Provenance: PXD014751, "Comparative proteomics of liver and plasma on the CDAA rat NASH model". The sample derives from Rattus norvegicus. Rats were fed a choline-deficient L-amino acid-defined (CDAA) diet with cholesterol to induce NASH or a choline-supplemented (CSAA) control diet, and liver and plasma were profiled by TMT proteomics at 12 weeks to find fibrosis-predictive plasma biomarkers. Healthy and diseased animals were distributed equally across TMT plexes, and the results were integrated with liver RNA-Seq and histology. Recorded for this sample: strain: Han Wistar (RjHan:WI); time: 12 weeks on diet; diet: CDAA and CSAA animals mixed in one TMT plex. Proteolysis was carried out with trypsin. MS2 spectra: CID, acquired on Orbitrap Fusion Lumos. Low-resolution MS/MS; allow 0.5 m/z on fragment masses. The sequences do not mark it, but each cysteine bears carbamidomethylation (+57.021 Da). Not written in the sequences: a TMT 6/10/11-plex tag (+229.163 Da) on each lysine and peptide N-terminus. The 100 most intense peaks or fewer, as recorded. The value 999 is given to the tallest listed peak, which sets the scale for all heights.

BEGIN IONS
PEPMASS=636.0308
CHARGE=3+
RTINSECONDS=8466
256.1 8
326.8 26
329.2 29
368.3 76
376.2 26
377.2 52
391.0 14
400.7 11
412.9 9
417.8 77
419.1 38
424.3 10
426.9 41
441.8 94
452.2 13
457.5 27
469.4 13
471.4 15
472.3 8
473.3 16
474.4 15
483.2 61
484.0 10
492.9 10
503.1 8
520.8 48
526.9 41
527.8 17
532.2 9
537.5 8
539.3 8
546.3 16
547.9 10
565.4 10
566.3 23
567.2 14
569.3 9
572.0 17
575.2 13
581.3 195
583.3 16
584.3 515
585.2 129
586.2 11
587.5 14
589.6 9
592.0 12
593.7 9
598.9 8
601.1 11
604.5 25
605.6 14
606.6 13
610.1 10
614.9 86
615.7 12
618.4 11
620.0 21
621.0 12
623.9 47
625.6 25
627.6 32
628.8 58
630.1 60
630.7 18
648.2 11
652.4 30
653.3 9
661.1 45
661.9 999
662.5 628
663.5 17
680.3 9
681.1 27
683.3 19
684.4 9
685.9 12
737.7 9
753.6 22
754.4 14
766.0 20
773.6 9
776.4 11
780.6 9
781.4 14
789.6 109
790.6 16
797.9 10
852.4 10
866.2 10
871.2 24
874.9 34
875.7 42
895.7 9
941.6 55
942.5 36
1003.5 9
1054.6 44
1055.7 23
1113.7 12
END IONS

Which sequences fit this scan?
- GHEVTVLKPSAYF [99%]

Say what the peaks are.
661.9	b8++
584.3	y5+
581.3	b12+++
585.2	y5+ M+1
789.6	b11++
441.8	b8+++
483.2	b7++
941.6	y6+
377.2	b5++
1054.6	y7+
426.9	b6++
942.5	y6+ M+1
652.4	b4+
329.2	y2+
326.8	b4++
871.2	b12++
566.3	y5-H2O+
1055.7	y7+ M+1
753.6	b5+
653.3	b4+ M+1